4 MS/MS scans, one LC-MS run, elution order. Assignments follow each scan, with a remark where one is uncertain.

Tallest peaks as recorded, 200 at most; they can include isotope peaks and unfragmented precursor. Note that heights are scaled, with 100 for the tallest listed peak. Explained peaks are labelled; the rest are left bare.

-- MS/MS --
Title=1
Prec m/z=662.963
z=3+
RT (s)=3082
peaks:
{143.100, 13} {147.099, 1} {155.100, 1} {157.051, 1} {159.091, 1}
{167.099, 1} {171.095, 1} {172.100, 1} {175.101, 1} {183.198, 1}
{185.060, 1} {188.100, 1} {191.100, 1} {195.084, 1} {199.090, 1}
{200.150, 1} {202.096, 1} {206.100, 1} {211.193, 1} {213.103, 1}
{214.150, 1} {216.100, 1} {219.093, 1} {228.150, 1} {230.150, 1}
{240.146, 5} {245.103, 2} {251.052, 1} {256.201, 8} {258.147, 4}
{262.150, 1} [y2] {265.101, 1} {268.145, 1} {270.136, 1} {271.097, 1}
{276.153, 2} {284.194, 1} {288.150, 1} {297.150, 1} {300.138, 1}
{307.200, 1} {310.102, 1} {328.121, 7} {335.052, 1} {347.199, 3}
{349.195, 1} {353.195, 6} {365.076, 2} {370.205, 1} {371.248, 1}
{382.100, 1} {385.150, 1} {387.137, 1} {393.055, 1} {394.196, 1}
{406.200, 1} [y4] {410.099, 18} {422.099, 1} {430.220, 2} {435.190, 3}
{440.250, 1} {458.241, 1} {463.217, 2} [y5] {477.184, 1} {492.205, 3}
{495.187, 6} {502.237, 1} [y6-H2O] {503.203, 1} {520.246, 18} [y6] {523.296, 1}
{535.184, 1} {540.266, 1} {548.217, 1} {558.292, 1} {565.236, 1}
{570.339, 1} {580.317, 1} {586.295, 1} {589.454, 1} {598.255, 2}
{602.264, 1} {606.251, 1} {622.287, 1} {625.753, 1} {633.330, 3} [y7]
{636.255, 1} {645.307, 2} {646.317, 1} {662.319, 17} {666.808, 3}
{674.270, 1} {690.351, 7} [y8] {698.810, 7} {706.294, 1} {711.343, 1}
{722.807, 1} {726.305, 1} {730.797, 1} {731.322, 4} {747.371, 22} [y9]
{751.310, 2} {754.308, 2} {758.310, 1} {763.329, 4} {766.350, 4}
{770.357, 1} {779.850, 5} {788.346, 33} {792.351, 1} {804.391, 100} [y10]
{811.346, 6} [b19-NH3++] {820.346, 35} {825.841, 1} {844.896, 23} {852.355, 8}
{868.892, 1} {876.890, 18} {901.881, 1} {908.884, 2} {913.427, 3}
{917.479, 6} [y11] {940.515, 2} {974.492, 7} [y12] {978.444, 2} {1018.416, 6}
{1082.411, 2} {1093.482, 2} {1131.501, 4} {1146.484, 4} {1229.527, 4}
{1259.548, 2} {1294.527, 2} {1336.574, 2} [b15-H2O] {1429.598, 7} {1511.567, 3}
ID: TSSSSMKGSC(cam)GIGGGIGGGSSR [highly likely, 90%]
Modified residues: carbamidomethylation on C10
Intensity explained: 34%
Observed mass: 1985.867 Da
Residues whose order the peaks leave open: T1-C10, G19-S20, S21-R22

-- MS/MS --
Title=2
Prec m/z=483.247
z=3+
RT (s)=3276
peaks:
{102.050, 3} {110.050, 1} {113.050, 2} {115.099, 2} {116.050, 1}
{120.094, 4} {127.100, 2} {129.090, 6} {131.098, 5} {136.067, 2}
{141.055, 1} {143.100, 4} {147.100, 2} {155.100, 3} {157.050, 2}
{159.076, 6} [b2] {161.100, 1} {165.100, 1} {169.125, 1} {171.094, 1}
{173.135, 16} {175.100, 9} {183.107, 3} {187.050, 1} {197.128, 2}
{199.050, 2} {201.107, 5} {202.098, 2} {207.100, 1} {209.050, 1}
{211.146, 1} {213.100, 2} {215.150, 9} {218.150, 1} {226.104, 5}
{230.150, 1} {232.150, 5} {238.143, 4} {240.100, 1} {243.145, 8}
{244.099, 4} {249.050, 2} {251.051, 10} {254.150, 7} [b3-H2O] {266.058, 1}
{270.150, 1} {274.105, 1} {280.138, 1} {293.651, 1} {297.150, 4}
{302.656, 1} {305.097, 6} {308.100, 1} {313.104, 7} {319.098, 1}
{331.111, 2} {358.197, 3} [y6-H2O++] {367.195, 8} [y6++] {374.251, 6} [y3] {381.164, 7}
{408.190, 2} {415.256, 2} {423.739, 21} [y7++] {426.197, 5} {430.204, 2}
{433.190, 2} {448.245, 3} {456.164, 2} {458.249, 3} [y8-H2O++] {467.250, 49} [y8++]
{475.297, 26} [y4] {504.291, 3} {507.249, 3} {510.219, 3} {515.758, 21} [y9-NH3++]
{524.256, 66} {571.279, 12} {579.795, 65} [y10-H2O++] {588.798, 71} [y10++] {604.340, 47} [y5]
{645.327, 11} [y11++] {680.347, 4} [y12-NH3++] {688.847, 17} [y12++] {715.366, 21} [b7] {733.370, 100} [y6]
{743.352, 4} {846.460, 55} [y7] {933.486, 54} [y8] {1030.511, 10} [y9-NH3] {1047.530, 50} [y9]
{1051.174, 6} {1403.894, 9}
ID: ASLENSLEETK(me)GR [highly likely, 85%]
Modified residues: methylation on K11
Intensity explained: 69%
Observed mass: 1446.719 Da
Residues whose order the peaks leave open: K11-R13

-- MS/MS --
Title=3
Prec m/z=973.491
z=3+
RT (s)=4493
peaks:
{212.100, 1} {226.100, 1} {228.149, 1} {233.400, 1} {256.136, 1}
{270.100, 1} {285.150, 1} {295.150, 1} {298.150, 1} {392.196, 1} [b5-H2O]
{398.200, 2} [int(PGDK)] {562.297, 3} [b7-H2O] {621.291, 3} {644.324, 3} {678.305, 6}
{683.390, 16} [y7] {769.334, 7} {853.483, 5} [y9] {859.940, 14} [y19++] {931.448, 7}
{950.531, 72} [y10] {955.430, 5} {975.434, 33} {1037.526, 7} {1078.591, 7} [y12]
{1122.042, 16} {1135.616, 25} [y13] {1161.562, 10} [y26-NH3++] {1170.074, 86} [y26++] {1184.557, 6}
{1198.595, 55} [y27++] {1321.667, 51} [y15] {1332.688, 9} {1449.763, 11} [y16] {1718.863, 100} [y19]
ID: GPTGPIGPP(ox)GPAGQPGDKGEGGAPGLP(ox)GIAGPR [less likely, 30%]
Observed mass: 2917.451 Da

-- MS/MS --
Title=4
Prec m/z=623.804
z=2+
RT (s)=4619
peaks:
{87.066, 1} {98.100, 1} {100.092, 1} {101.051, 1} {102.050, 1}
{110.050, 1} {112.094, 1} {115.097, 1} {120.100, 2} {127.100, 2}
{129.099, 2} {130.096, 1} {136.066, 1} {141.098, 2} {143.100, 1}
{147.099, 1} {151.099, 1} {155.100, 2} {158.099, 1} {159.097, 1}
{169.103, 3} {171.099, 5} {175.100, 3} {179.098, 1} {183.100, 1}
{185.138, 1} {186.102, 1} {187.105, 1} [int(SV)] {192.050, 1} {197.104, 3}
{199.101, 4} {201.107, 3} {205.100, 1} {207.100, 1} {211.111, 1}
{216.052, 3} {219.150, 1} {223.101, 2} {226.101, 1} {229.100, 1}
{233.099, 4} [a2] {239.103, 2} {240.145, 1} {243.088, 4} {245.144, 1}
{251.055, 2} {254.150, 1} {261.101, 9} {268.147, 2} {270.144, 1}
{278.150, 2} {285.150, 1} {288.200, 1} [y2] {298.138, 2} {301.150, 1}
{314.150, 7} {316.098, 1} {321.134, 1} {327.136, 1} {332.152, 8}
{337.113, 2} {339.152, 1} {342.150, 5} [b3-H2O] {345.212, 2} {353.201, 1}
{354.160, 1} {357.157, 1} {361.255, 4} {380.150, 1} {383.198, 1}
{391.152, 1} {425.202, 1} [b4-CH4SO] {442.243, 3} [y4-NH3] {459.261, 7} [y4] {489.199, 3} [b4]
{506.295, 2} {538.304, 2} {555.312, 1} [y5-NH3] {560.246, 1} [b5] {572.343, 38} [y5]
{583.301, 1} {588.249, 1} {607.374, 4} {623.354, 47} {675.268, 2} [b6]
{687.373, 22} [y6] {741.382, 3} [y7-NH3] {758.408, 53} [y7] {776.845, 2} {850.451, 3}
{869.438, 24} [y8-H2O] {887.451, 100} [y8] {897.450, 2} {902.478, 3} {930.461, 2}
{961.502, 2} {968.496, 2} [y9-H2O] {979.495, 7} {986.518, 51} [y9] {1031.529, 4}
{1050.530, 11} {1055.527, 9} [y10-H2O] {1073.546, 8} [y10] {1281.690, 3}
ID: (+26)-M(ox)SVEADINGLR [highly likely, 90%]
Modified residues: an acetaldehyde adduct on the N-terminus and oxidation on M1
Intensity explained: 62%
Observed mass: 1245.593 Da
Residues whose order the peaks leave open: N8-G9, L10-R11

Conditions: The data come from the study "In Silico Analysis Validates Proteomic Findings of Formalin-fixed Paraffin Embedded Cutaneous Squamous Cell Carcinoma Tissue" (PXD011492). The analysed material came from Homo sapiens. Recorded for this sample: material: skin tissue, formalin-fixed paraffin-embedded, laser-capture microdissected; clinical group: cutaneous squamous cell carcinoma tumor. Peptides were generated by digestion with trypsin. Spectra were acquired on LTQ Orbitrap.